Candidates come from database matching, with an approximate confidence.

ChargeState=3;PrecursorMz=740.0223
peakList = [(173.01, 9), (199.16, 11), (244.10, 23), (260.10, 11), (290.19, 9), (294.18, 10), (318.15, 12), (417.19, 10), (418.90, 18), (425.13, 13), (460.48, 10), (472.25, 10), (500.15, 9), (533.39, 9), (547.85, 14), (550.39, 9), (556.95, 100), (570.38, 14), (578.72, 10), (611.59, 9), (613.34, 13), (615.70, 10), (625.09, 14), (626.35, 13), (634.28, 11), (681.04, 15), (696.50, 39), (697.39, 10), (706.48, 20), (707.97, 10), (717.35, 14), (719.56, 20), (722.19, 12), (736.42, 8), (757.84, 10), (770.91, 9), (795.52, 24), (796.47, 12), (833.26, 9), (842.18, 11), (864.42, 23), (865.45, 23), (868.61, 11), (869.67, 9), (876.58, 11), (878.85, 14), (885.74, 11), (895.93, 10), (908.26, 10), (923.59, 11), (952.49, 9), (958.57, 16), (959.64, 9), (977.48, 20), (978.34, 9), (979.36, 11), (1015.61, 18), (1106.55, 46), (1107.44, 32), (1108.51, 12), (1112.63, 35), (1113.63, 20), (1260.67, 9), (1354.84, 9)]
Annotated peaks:
* 294.18 = y2
* 556.95 = y10(2+)
* 570.38 = b5
* 696.50 = y6
* 697.39 = y6 isotope
* 717.35 = b6
* 795.52 = y7
* 796.47 = y7 isotope
* 864.42 = b7
* 958.57 = y8
* 959.64 = y8 isotope
* 977.48 = b8
* 978.34 = b8 isotope
* 1015.61 = y9
* 1106.55 = b9
* 1107.44 = b9 isotope
* 1112.63 = y10
* 1113.63 = y10 isotope
* 1260.67 = b11
* 1354.84 = y12
Call: TEAMHFFIEPGYVSSDIFK
Estimated confidence: 0.99
Alternative assignments: none close
Theoretical neutral mass: 2217.0452 Da; Intensity explained: 47%; Protein match: Radical SAM domain protein (Ccel_1046, B8I9E8); Neutral mass: 2217.045 Da; Order not shown by the fragments: T1-H5, S14-I17, F18-K19

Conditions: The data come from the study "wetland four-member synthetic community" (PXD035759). Conditions of this sample: organism: Ruminiclostridium cellulolyticum + Desulfovibrio vulgaris + Methanospirillum hungatei + Methanosaeta concilii; strain: H10 + Hildenborough + JF-1 + GP6; material: cells (quad-culture cell pellet); medium: modified VM medium with 10 g/L cellulose. Proteins were subjected to digestion with trypsin. The mass spectrometer used was LTQ Orbitrap Elite, with HCD as the fragmentation method. Low-resolution MS/MS; allow 0.5 m/z on fragment masses.